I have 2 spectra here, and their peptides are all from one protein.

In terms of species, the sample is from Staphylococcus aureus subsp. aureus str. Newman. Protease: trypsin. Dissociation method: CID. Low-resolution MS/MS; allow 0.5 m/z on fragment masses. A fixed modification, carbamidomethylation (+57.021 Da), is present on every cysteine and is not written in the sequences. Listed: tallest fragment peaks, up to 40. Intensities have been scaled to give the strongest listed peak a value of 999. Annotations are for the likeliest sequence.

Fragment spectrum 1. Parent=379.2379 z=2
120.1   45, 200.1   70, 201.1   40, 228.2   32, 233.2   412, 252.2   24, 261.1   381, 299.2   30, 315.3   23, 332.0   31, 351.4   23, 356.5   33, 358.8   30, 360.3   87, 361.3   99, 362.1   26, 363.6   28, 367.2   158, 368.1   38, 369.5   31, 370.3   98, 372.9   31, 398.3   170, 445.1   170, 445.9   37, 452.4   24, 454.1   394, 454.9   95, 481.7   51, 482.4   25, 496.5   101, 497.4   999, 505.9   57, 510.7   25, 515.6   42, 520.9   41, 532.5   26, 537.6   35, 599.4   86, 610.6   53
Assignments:
- 299.2: y3 +SGK[Label:13C(6)15N(2)]
- 398.3: y4 +V
- 497.4: y5 +V
- 610.6: y6 +L
- 261.1: b2 +FL
- 360.3: b3 +V
- 233.2: a2
- 370.3: p-H2O²⁺
Candidate sequences:
1. FLVVSGK[Label:13C(6)15N(2)] (probable)

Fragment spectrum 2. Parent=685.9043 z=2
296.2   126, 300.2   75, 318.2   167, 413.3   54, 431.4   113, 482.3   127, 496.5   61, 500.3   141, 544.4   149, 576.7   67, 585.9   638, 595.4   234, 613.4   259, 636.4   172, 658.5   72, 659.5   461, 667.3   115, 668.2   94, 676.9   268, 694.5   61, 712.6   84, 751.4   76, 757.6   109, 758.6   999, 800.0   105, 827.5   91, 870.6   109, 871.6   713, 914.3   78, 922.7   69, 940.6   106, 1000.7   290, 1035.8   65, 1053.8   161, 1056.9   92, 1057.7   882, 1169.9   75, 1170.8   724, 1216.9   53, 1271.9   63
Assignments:
- 318.2: y2 +YK[Label:13C(6)15N(2)]
- 431.4: y3 +L
- 544.4: y4 +L
- 659.5: y5 +D
- 758.6: y6 +V
- 871.6: y7 +I
- 1000.7: y8 +E
- 1057.7: y9 +G
- 1170.8: y10 +L
- 585.9: y10²⁺
- 1271.9: y11 +T
- 636.4: y11²⁺
- 500.3: b5
- 613.4: b6 +I
- 712.6: b7 +V
- 827.5: b8 +D
- 940.6: b9 +L
- 1053.8: b10 +L
- 1216.9: b11 +Y
- 300.2: y2-H2O
- 413.3: y3-H2O
- 296.2: b3-H2O
- 482.3: b5-H2O
- 595.4: b6-H2O
- 694.5: b7-H2O
- 922.7: b9-H2O
- 1035.8: b10-H2O
- 676.9: p-H2O²⁺
Candidate sequences:
1. VTLGEIVDLLYK[Label:13C(6)15N(2)] (secure)

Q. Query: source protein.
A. Capsular polysaccharide synthesis enzyme CapF (capF, A0A0H3KDF0).

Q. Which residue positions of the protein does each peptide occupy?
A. VTLGEIVDLLYK (203-214), FLVVSGK (297-303).

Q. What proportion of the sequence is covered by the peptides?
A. The peptides include 19 of the 369 residues of the protein (5%).